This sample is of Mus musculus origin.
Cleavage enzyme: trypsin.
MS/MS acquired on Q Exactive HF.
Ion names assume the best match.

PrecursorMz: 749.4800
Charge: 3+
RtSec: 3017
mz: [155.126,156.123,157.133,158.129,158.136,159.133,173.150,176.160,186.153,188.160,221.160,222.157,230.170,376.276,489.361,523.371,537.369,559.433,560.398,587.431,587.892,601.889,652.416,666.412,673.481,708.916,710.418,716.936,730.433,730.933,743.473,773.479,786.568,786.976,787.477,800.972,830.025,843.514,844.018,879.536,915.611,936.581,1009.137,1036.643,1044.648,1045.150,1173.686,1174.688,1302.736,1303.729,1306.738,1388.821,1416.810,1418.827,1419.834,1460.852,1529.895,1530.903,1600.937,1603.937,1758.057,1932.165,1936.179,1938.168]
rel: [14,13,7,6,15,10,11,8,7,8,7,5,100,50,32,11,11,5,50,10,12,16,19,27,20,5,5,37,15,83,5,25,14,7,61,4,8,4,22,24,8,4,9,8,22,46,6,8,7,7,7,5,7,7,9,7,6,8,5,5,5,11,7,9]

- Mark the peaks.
  whole tag 230.170, y1 376.276, y2 489.361, b3++ 537.369, a1 559.433, y3 560.398, b1 587.431, b4++ 601.889, b5++ 666.412, y4 673.481, b6++ 730.933, parent-H2O+++ 743.473, y5 786.568, b7++ 787.477, b8++ 844.018, b9++ 879.536, y6 915.611, y7 1044.648, y8 1173.686, y8 iso1 1174.688, y9 1302.736, y9 iso1 1303.729, b6 1460.852, b9 1758.057

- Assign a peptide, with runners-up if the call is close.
    [+229.1629]-K[+229.1629]K[+229.1629]EEEELIALK[+229.1629] 99%